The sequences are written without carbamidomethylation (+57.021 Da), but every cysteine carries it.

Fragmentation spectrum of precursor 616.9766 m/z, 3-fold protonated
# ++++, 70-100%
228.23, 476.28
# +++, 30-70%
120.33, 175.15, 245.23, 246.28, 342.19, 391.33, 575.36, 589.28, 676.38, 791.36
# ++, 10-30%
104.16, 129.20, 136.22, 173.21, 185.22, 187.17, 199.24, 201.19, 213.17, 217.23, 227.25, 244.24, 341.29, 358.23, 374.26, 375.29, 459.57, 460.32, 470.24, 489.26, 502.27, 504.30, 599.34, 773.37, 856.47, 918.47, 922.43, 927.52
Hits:
1) LNIPM(ox)LSAAMDTVTEAR (almost certain, 98%)
Modifications: oxidation on M5
Calculated monoisotopic mass: 1847.9121 Da
Explained intensity: 46%
Backbone bonds with an ion: 10 of 16
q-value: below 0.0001
Matched peaks:
- y4+, 476.28
- b2+, 228.23
- y7+, 791.36
- y6+, 676.38
- y5+, 575.36
- y2+, 246.28
- y1+, 175.15
- y3-NH3+, 358.23
- b3+, 341.29
- b9+, 927.52
- y8+, 922.43
- imm M, 104.16
- y7-H2O+, 773.37
- b8+, 856.47

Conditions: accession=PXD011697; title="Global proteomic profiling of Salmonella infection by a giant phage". Taxonomy: Salmonella phage SPN3US. Sample details: material: cells; medium: M9CA medium with glucose. Digested with trypsin. The mass spectrometer used for acquisition was Orbitrap Fusion Lumos. MS2 resolution: low (0.5 m/z tolerance).